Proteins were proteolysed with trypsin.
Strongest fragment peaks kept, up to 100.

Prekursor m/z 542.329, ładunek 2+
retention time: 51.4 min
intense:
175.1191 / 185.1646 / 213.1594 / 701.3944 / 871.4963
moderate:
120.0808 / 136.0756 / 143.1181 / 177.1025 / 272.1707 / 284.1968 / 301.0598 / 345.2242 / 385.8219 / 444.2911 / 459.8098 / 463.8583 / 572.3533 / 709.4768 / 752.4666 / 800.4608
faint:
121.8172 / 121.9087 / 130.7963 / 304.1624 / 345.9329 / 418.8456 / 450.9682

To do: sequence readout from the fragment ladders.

The neutral mass of the precursor (m/z 542.329, 2+) is 1082.643 Da.

From the C-terminus, the y series, with water plus one proton (19.018) as its origin:
y1 175.1191: +156.1013 = R
y3 345.2242: +170.1051 = a gap that may be A + V, or G + L/I (this step gives no order)
y4 444.2911: +99.0669 = V
y5 572.3533: +128.0622 = Q
y6 701.3944: +129.0411 = E
y7 800.4608: +99.0664 = V
y8 871.4963: +71.0355 = A
From the last y ion up to MH+: 212.15 = a gap that may be L/I + V (this step gives no order)

b series, reading in from the N-terminus, initial value a proton (1.007):
b2 213.1594: +212.1521 = a gap that may be L/I + V (this step gives no order)
b3 284.1968: +71.0374 = A

From these steps alone: <gap 212.1521>AVEQV<gap 170.1051>R.

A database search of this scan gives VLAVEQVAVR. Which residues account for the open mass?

Gap 212.1521 -> VL (212.152)
Gap 170.1051 -> AV (170.106)
Calculated mass 1082.645 Da; observed 1082.643 Da.

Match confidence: confident, 99%
Interpreted peaks: y8 871.50 | a2 185.16 | b2 213.16 | y1 175.12 | y6 701.39 | y7 800.46 | b3 284.20 | y5 572.35 | y3 345.22 | y4 444.29